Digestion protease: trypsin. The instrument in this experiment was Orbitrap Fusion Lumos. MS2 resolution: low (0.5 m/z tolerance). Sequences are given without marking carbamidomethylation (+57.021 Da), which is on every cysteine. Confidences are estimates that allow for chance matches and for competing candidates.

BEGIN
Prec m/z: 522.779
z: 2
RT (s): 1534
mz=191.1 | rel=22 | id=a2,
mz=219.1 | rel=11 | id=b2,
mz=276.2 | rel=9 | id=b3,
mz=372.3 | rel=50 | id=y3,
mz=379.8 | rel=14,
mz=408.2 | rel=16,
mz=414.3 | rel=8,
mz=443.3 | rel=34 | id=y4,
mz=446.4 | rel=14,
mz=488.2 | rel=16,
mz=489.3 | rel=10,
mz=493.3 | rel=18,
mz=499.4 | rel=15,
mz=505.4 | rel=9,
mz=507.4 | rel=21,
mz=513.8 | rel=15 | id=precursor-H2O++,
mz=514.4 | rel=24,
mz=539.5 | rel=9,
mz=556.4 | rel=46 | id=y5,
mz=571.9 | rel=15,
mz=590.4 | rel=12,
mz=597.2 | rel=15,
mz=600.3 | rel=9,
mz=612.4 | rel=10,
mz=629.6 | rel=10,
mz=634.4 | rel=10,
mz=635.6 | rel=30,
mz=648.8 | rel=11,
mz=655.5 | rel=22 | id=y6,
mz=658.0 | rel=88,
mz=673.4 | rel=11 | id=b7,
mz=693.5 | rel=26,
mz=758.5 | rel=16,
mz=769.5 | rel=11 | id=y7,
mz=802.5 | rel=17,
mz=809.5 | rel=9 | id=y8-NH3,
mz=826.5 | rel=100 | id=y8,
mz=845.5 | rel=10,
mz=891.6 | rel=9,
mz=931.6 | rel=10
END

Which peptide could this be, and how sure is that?
SMGNVIAPQK (firm)